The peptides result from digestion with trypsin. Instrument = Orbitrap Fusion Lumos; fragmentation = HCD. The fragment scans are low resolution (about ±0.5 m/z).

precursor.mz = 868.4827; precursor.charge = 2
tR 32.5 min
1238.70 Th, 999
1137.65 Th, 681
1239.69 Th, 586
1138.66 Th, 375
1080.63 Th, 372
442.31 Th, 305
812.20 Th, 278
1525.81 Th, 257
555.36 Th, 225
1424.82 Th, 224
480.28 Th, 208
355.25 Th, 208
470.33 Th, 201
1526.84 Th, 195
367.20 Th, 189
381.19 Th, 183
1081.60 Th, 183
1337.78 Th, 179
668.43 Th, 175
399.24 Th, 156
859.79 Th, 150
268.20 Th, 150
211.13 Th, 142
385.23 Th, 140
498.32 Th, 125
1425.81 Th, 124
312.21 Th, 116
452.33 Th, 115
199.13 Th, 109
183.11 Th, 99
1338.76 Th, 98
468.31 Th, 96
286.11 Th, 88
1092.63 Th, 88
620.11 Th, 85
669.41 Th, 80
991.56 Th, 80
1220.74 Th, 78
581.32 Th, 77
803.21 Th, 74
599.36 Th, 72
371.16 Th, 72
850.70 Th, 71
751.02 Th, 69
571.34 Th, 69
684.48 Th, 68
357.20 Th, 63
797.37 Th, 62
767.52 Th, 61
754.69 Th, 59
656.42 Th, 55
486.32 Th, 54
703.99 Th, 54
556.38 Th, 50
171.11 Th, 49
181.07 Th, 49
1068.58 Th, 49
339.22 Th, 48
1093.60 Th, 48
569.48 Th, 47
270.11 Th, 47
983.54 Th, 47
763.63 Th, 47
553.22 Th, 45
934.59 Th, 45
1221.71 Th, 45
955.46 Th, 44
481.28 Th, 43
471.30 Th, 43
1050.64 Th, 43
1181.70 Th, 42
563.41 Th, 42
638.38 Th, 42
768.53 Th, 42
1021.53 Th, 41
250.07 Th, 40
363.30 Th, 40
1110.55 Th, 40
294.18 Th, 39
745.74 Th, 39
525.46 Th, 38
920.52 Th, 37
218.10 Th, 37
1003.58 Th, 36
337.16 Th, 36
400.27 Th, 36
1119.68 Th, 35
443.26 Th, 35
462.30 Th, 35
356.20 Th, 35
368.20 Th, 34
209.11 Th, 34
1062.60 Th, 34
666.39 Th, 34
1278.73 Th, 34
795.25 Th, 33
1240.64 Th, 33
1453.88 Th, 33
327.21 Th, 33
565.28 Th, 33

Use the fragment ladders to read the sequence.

With m/z 868.4827 and charge 2+, the precursor has a neutral mass of 1734.951 Da.

y series | from C-terminus | start H2O + H+ (19.018):
y2 218.10: +199.08 = possibly A + K/Q
y3 355.25: +137.15 = H
y4 442.31: +87.06 = S
y5 555.36: +113.05 = L/I
y6 668.43: +113.07 = L/I
y7 767.52: +99.09 = V
y9 983.54: +216.02 = possibly D + T, or E + S
y10 1080.63: +97.09 = P
y11 1137.65: +57.02 = G
y12 1238.70: +101.05 = T
y13 1337.78: +99.08 = V
y14 1424.82: +87.04 = S
y15 1525.81: +100.99 = T
From the end of the y ladder to the whole peptide (MH+): 210.15 = possibly L/I + P

The b series goes from the N-terminus, and its starting value is a proton (1.007):
b2 211.13: +210.12 = possibly L/I + P
b3 312.21: +101.08 = T
b4 399.24: +87.03 = S
b5 498.32: +99.08 = V
b6 599.36: +101.04 = T
b7 656.42: +57.06 = G
b ion 1068.58: +412.16 = a gap, not read here
b ion 1181.70: +113.12 = L/I

What the steps support is [210.12 Da]TSVTGP[216.02 Da]VLLSH[199.08 Da]; they leave the rest open. L = Leu or Ile.

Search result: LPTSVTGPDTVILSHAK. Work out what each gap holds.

- LP: calculated 210.137, observed 210.12
- DT: calculated 216.075, observed 216.02
- AK: calculated 199.132, observed 199.08
Its calculated mass is 1734.952 Da, and the precursor gives 1734.951.

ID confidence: confident, 99%
Annotation: 218.10 -> y2, 355.25 -> y3, 442.31 -> y4, 555.36 -> y5, 668.43 -> y6, 767.52 -> y7, 983.54 -> y9, 1080.63 -> y10, 1137.65 -> y11, 569.48 -> y11(2+), 1238.70 -> y12, 620.11 -> y12(2+), 1337.78 -> y13, 1424.82 -> y14, 1525.81 -> y15, 812.20 -> y16(2+), 211.13 -> b2, 312.21 -> b3, 399.24 -> b4, 498.32 -> b5, 599.36 -> b6, 656.42 -> b7, 1068.58 -> b11, 1181.70 -> b12, 337.16 -> y3-H2O, 1062.60 -> y10-H2O, 1119.68 -> y11-H2O, 1220.74 -> y12-H2O, 294.18 -> b3-H2O, 381.19 -> b4-H2O, 480.28 -> b5-H2O, 581.32 -> b6-H2O, 638.38 -> b7-H2O, 1050.64 -> b11-H2O, 183.11 -> a2, 371.16 -> a4, 470.33 -> a5, 571.34 -> a6, 859.79 -> precursor-H2O(2+), 356.20 -> y3 iso1, 400.27 -> b4 iso1, 443.26 -> y4 iso1, 556.38 -> y5 iso1, 1081.60 -> y10 iso1, 1138.66 -> y11 iso1, 1239.69 -> y12 iso1, 1338.76 -> y13 iso1, 1425.81 -> y14 iso1, 1526.84 -> y15 iso1